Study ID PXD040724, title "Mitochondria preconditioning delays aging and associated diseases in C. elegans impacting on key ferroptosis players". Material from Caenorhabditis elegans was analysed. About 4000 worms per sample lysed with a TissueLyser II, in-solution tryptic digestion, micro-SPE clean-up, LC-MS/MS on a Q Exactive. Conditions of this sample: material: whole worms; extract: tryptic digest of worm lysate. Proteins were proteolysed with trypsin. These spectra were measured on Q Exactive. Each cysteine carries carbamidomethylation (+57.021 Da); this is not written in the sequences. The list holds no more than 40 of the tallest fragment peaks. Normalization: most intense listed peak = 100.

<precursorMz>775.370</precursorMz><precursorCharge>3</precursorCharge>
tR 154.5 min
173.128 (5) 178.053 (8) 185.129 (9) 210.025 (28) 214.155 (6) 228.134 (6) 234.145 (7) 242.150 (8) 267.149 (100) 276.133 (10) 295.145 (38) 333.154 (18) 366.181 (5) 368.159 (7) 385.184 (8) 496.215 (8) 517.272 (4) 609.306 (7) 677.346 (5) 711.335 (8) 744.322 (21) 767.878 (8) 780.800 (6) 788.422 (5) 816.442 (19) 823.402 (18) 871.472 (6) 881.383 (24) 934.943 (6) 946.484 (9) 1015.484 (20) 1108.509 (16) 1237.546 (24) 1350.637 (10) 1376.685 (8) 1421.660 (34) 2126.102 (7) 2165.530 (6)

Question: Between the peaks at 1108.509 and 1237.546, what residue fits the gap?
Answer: The gap equals 129.037 and corresponds to glutamate (E), which has a residue mass of 129.043.

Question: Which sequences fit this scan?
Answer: FFYGFQIAIENIHSEMYSK
Probability: 99%

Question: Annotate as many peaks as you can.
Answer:
185.129 IA internal
214.155 QI-CO internal
228.134 NI internal
234.145 y2
242.150 QI internal
267.149 a2
276.133 FQ internal
295.145 b2
333.154 GFQ internal
368.159 FYG internal
496.215 YGFQ internal
711.335 y12++
744.322 y6
767.878 y13++
823.402 y14-NH3++
881.383 y7
1015.484 y17++
1108.509 y9
1237.546 y10
1350.637 y11
1421.660 y12

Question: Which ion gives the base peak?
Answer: Ion: a2. m/z: 267.149. Corresponds to the first 2 residues (FF), charge 1+, minus CO.

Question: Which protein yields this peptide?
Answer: Ribonucleoside-diphosphate reductase small chain (rnr-2, P42170), residues 152 to 170.

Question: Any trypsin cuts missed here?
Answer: No missed cleavages.

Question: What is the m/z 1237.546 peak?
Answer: At m/z 1237.546 the ion is y10, which denotes the last 10 residues (ENIHSEMYSK), charge 1+.